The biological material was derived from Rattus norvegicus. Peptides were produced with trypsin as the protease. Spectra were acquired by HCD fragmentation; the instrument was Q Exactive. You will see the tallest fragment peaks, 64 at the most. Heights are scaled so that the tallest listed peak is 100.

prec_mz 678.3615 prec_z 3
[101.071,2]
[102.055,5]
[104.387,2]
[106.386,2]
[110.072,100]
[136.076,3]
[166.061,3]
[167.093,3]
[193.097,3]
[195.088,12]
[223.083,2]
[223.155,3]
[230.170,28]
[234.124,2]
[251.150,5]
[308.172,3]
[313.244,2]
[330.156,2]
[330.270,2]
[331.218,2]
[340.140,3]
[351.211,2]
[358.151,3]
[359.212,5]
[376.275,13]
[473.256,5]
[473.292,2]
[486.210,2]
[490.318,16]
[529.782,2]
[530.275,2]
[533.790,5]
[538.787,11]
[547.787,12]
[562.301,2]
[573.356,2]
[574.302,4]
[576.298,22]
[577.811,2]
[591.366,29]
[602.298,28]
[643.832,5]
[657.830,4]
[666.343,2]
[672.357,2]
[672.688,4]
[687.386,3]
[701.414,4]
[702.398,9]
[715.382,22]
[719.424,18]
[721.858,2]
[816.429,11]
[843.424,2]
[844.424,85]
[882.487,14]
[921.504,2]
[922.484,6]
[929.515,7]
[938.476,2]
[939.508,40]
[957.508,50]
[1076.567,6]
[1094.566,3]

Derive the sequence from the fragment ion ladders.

At charge 3+, a precursor m/z of 678.3615 gives a neutral mass of 2032.063 Da.

y-ion ladder, read starting at the C-terminus, from H2O plus a proton (19.018):
y1 376.275: +357.257 = K(+229.16)
y2 490.318: +114.043 = N
y3 591.366: +101.048 = T
y4 719.424: +128.058 = Q
y5 882.487: +163.063 = Y
y6 939.508: +57.021 = G
y7 1076.567: +137.059 = H
Between the last y ion and the whole peptide (MH+): 956.50 = an open gap

b fragments, read from the N-terminus, starting with one proton (1.007):
b1 359.212: +358.205 = E with the terminal +229.16
b2 473.256: +114.044 = N
b3 602.298: +129.042 = E
b4 715.382: +113.084 = L/I
b5 844.424: +129.042 = E
b6 957.508: +113.084 = L/I
b7 1094.566: +137.058 = H

With a calculated mass of 2032.063 Da, (+229.16)-ENELELHGYQTNK(+229.16) is the matched peptide. Caveat: nothing in these steps tells L from I.

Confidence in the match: confident
Peak annotations: 101.071: Q immonium, 102.055: E immonium, 110.072: H immonium, 136.076: Y immonium, 167.093: internal HG-CO, 195.088: internal HG, 223.155: internal LH-CO, 230.170: intact tag, 251.150: internal LH, 308.172: internal LHG, 331.218: a1, 351.211: y4-H2O^2, 358.151: internal HGY, 359.212: b1, 376.275: y1, 473.256: b2, 473.292: y2-NH3, 486.210: internal HGYQ, 490.318: y2, 529.782: y7-H2O^2, 530.275: y7-NH3^2, 538.787: y7^2, 547.787: b7^2, 573.356: y3-H2O, 574.302: a3, 576.298: b8^2, 591.366: y3, 602.298: b3, 657.830: b9^2, 672.357: prec-H2O^3, 672.688: prec-NH3^3, 687.386: a4, 701.414: y4-H2O, 702.398: y4-NH3, 715.382: b4, 719.424: y4, 721.858: b10^2, 816.429: a5, 844.424: b5, 882.487: y5, 921.504: y6-H2O, 922.484: y6-NH3, 929.515: a6, 939.508: y6, 957.508: b6, 1076.567: y7, 1094.566: b7